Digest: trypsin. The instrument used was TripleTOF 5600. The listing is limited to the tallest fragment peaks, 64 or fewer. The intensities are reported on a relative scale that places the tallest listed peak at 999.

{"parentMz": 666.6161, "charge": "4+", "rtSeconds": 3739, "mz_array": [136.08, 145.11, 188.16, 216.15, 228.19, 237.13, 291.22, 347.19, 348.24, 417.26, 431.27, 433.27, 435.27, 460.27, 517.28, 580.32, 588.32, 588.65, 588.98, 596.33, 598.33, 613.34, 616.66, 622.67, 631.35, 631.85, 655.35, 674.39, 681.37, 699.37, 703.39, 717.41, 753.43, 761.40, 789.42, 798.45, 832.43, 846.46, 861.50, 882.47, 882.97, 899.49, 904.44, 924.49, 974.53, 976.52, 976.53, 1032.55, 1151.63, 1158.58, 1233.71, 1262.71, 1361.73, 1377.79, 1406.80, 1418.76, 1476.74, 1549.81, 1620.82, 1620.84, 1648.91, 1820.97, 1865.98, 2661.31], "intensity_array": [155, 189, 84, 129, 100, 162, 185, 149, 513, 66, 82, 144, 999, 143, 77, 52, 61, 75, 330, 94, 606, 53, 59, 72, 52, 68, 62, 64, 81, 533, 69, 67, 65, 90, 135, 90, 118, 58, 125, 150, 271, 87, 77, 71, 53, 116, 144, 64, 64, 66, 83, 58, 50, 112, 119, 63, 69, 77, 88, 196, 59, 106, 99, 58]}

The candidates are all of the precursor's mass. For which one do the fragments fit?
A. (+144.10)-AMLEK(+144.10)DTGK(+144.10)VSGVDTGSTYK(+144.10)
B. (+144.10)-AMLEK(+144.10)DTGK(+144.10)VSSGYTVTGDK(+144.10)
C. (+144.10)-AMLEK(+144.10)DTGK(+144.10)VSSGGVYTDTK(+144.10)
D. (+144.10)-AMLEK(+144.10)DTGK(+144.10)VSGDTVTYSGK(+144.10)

Which one? D, (+144.10)-AMLEK(+144.10)DTGK(+144.10)VSGDTVTYSGK(+144.10). The b and y ions that match come to 10 for A, 9 for B, 9 for C and 19 for D.

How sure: 99%
Fragment annotation: imm. Y 136.08, b1 216.15, y1 291.22, b2 347.19, y2 348.24, y3-18 417.26, internal TGK(+144.10) 431.27, y3 435.27, b3 460.27, internal EK(+144.10)D 517.28, y4-18 580.32, b13(3+) 588.98, y4 598.33, b14(3+) 622.67, y5-18 681.37, y5 699.37, b10(2+) 753.43, y6 798.45, b5 861.50, y7-17 882.47, b13(2+) 882.97, y7 899.49, b14-18(2+) 924.49, b15-17(2+) 974.53, b6 976.53, y10 1158.58, b9 1406.80, b14 1865.98